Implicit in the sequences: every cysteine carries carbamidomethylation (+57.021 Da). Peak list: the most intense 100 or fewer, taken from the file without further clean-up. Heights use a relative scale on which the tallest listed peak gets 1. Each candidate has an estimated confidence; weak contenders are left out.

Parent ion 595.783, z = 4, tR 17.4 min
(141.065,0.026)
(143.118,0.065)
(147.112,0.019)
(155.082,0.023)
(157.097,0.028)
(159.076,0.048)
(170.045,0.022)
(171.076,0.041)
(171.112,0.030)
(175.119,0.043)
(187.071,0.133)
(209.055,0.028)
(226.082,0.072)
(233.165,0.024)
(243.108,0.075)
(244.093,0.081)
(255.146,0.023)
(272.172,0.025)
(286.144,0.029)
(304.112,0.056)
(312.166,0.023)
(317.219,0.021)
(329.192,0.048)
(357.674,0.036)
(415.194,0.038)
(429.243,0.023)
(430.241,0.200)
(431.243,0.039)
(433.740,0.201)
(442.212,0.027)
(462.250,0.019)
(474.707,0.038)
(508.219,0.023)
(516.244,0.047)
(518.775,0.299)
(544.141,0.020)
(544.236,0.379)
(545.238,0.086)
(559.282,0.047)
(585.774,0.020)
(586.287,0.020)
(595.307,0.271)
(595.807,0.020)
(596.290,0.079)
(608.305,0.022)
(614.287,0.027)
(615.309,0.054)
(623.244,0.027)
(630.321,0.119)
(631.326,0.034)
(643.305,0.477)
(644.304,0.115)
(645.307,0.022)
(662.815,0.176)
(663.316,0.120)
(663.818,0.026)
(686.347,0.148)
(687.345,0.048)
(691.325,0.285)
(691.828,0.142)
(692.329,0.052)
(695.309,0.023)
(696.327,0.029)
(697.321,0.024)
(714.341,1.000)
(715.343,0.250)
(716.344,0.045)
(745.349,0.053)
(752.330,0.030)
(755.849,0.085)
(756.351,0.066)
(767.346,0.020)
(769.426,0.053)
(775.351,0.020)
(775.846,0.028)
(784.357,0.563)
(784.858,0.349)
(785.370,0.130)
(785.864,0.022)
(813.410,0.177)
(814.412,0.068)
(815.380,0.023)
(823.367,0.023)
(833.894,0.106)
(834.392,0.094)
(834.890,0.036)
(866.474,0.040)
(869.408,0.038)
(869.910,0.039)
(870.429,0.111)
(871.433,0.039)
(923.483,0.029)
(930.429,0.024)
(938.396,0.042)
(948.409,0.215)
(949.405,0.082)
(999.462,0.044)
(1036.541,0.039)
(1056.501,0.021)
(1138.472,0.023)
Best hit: REEEVAVGEGPGPRGDDAETGPR
Certainty: confident, 99%
Other possibilities: none
Mods: none
Theoretical neutral mass: 2379.1051 Da
Intensity explained: 75%
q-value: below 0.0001
Protein match: Pro-opiomelanocortin (POMC, P01190)
Location: 105-127
Measured neutral mass: 2379.103 Da
Ion assignments: y(1) = 175.119, y(2) = 272.172, y(3) = 329.192, y(4) = 430.241, y(5) = 559.282, y(6) = 630.321, y(7) = 745.349, y(11)++ = 585.774, y(12)++ = 614.287, y(13)++ = 662.815, y(13)+++ = 442.212, y(14)++ = 691.325, y(15)++ = 755.849, y(16)++ = 784.357, y(17)++ = 833.894, y(18)++ = 869.408, b(3) = 415.194, b(4) = 544.236, b(5) = 643.305, b(6) = 714.341, b(6)++ = 357.674, b(7) = 813.410, b(8) = 870.429, b(10) = 1056.501, y(2)-NH3 = 255.146, y(3)-NH3 = 312.166, y(16)-H2O++ = 775.351, y(16)-NH3++ = 775.846, b(6)-H2O = 696.327, b(6)-NH3 = 697.321, a(4) = 516.244, a(5) = 615.309, a(6) = 686.347, internal-TG-H2O = 141.065, internal-VA-CO = 143.118, internal-GP = 155.082, internal-VG = 157.097, internal-TG = 159.076, internal-VA = 171.112, internal-GE = 187.071, internal-GEG-H2O = 226.082, internal-GEG = 244.093, y(4) iso1 = 431.243, b(4) iso1 = 545.238, y(6) iso1 = 631.326, b(5) iso1 = 644.304, b(5) iso2 = 645.307, y(13)++ iso1 = 663.316, y(13)++ iso2 = 663.818, a(6) iso1 = 687.345, y(14)++ iso1 = 691.828, y(14)++ iso2 = 692.329, b(6) iso1 = 715.343, b(6) iso2 = 716.344, y(15)++ iso1 = 756.351, y(16)++ iso1 = 784.858, b(7) iso1 = 814.412, y(17)++ iso1 = 834.392, y(17)++ iso2 = 834.890, y(18)++ iso1 = 869.910, b(8) iso1 = 871.433

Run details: The material is from Bos taurus. Recorded for this sample: material: anterior pituitary; time: 21 weeks of age. Proteins were cut into peptides with trypsin. Instrument: Q Exactive HF; fragmentation: HCD.